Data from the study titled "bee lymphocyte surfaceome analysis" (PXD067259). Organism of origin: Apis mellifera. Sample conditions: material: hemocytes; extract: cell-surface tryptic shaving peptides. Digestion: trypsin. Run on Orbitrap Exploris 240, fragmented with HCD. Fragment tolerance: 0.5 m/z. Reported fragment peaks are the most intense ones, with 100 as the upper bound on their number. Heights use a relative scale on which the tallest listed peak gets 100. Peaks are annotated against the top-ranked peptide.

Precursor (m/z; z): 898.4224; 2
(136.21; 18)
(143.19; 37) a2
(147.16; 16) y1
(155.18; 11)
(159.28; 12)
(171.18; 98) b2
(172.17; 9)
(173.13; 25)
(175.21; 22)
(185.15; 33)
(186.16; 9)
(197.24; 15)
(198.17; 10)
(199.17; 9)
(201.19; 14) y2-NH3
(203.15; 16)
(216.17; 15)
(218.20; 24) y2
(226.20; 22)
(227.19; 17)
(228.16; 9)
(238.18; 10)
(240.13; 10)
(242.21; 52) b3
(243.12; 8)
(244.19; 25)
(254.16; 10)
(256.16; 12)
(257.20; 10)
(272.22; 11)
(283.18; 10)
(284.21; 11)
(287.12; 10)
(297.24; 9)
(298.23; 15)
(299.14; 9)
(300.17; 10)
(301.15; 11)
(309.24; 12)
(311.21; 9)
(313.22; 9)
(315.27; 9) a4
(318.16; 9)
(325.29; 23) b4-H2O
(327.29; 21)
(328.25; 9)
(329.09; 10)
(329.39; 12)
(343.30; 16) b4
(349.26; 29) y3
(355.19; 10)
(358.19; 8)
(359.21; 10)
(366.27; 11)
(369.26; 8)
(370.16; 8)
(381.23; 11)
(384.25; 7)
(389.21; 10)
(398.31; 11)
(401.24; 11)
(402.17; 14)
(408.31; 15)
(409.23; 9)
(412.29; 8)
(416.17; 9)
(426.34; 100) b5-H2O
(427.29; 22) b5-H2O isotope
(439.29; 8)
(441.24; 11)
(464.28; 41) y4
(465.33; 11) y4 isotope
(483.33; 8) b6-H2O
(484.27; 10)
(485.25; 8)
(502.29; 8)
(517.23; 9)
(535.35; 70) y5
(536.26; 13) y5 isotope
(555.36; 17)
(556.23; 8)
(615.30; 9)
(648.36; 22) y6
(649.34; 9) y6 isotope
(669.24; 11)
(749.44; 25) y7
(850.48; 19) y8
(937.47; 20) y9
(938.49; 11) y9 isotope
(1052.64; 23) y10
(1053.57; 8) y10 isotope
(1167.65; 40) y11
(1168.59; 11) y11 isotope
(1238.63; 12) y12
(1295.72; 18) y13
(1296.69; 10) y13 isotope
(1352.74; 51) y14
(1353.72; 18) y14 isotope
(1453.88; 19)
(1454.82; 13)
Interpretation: VAATTGGADDSTTIADMAK
Est. probability: 99%
Alternatives: none
Formula: C72H122N20O31S; Backbone bonds with an ion: 17 of 18; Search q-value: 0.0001; Protein match: E1 ubiquitin-activating enzyme (410958, A0A7M7R561); Observed mass: 1794.830 Da; Order not shown by the fragments: V1-A2